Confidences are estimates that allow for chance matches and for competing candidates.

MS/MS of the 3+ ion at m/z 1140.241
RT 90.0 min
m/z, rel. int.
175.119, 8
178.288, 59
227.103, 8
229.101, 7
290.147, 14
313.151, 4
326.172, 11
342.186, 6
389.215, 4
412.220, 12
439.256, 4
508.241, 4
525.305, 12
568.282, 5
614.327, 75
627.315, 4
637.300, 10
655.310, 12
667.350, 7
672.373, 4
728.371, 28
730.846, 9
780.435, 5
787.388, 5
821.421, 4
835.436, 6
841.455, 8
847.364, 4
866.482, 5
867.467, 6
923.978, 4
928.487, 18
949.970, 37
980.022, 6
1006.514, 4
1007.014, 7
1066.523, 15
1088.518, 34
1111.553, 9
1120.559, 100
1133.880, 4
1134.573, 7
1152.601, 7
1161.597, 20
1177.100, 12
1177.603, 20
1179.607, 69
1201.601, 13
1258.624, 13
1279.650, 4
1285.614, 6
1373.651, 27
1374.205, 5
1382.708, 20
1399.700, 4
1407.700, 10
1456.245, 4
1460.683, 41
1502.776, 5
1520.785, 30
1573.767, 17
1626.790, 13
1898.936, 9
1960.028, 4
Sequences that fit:
1. GTSVYFPSQVIPMLPEVLSN(deam)GLC(cam)SLNPQVDR 0.99
PTMs: deamidation on N20 and carbamidomethylation on C23; Cleavages seen: 19 of 30; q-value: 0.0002; Protein match: Ribonuclease R (rnr, P21499); Residues: 320-350; Observed mass: 3417.701 Da
Assigned peaks: {"y1 +R": 175.119, "y2 +D": 290.147, "y3 +V": 389.215, "y5 +PQ": 614.327, "y6 +N": 728.371, "y7 +L": 841.455, "y8 +S": 928.487, "y9 +C(cam)": 1088.518, "y10 +L": 1201.601, "y11 +G": 1258.624, "y12 +N(deam)": 1373.651, "y13 +S": 1460.683, "y13^2+": 730.846, "y14 +L": 1573.767, "y14^2+": 787.388, "y17 +PEV": 1898.936, "y17^2+": 949.970, "y18^2+ +L": 1006.514, "y20^2+ +PM": 1120.559, "y21^2+ +I": 1177.100, "y25^2+": 1382.708, "y26^2+ +F": 1456.245, "b5": 508.241, "b6 +F": 655.310, "b10": 1066.523, "b11 +I": 1179.607, "b13 +PM": 1407.700, "b14 +L": 1520.785, "y20-18^2+": 1111.553, "y25-17^2+": 1374.205, "b6-18": 637.300, "b11-18": 1161.597, "b14-18": 1502.776, "a6": 627.315, "prec-17^3+": 1134.573, "int. PE": 227.103, "int. PM": 229.101, "int. PSQ": 313.151, "int. PEV": 326.172, "int. IPM": 342.186, "int. PSQV": 412.220, "int. LPEV": 439.256, "int. PSQVI": 525.305, "int. PMLPE": 568.282, "int. PMLPEV": 667.350, "y18^2+ 13C": 1007.014, "y21^2+ 13C": 1177.603}

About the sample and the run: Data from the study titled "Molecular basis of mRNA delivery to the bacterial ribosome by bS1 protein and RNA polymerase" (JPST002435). Sample organism: Escherichia coli. Sample conditions: fraction: peptide SEC fraction 6. Digestion was done with trypsin. Instrument: Orbitrap Fusion Lumos (fragmentation by HCD).